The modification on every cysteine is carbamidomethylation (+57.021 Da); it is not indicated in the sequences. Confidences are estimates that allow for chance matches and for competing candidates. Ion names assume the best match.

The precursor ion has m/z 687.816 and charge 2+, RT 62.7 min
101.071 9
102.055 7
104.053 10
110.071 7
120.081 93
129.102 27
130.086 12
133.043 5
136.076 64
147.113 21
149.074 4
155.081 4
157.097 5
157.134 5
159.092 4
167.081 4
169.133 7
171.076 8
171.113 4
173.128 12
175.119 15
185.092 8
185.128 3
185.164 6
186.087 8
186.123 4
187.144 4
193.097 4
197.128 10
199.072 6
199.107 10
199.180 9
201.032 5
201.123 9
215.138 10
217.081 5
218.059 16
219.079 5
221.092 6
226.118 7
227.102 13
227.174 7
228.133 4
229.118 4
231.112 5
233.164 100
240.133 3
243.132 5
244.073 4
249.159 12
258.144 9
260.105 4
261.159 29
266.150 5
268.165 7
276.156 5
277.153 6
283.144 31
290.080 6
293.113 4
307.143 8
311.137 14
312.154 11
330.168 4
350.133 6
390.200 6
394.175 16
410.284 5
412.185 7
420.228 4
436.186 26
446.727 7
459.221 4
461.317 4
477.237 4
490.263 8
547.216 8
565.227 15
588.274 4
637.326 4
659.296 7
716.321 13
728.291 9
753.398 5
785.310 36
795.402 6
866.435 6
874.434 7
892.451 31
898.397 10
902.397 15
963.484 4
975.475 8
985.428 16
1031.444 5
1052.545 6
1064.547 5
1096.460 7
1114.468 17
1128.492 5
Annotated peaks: 147.11 = y1 +K, 276.16 = y2 +E, 436.19 = y3 +C, 565.23 = y4 +E, 728.29 = y5 +Y, 785.31 = y6 +G, 898.40 = y7 +L, 985.43 = y8 +S, 1114.47 = y9 +E, 261.16 = b2 +FI, 390.20 = b3 +E, 477.24 = b4 +S, 129.10 = y1-H2O, 130.09 = y1-NH3, 258.14 = y2-H2O, 547.22 = y4-H2O, 1096.46 = y9-H2O, 459.22 = b4-H2O, 233.16 = a2, 171.11 = internal-LG, 173.13 = internal-SL-CO, 193.10 = internal-GY-CO, 199.07 = internal-ES-H2O, 201.12 = internal-SL, 215.14 = internal-IE-CO, 217.08 = internal-ES, 221.09 = internal-GY, 243.13 = internal-IE, 290.08 = internal-EC, 293.11 = internal-YE, 312.15 = internal-IES-H2O, 330.17 = internal-IES, 350.13 = internal-GYE, 102.06 = imm. E, 120.08 = imm. F, 133.04 = imm. C(cam), 136.08 = imm. Y
Best hit: FIESLGYECEK [confident]
Modified residues: only the fixed ones; Intensity explained: 56%; Order not shown by the fragments: F1-I2

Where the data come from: Experimental condition: organism: human gut metagenome; material: feces. Cleavage enzyme: trypsin. Source instrument: Q Exactive HF.